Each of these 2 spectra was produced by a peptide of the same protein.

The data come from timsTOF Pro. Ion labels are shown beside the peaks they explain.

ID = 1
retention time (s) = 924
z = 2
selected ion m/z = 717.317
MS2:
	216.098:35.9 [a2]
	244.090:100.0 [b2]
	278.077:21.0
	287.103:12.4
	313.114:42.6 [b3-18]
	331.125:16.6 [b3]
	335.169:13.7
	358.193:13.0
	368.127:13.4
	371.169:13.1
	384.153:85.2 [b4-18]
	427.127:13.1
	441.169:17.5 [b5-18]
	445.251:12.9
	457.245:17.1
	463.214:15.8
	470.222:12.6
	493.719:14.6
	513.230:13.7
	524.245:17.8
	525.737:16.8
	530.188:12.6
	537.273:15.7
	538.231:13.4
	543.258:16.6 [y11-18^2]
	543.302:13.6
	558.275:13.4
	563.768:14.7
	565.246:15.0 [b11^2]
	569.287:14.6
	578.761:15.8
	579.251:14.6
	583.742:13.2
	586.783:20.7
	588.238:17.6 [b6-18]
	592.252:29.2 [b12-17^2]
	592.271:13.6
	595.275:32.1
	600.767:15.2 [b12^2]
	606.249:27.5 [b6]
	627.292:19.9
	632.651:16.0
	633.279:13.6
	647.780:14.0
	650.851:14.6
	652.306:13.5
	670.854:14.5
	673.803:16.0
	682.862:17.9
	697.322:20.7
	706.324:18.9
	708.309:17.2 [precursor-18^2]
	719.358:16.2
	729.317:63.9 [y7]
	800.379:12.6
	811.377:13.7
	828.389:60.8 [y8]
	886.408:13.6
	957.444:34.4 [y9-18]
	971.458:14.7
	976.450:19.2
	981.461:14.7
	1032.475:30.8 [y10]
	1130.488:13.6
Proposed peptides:
- NESAGFVGHETATN - secure

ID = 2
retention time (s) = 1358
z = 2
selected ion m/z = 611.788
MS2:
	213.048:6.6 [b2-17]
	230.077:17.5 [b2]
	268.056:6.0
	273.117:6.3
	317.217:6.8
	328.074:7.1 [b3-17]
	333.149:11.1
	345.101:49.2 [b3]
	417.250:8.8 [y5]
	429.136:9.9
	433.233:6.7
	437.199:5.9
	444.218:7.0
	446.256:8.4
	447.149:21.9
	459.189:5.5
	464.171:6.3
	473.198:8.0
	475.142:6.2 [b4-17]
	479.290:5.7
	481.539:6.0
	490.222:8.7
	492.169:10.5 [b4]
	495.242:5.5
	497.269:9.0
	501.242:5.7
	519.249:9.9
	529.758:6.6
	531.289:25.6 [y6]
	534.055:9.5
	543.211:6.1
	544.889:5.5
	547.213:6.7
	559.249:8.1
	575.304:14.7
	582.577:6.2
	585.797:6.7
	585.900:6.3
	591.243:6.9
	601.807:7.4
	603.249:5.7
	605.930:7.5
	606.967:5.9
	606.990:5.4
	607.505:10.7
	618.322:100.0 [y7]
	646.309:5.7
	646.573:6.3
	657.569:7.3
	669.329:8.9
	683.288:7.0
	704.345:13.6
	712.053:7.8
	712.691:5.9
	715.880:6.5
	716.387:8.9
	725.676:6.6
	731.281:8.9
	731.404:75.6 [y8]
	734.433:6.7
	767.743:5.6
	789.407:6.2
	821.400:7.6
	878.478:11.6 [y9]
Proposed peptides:
- DNDFISNKGGGV - secure

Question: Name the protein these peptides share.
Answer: Late embryogenesis abundant protein D-34-like isoform X1 (LOC101495601, A0A1S3DX03, Cicer arietinum).

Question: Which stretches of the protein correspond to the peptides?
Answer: NESAGFVGHETATN (66-79), DNDFISNKGGGV (148-159).

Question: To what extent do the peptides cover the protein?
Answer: Coverage by residue: 26 of 210 (12%).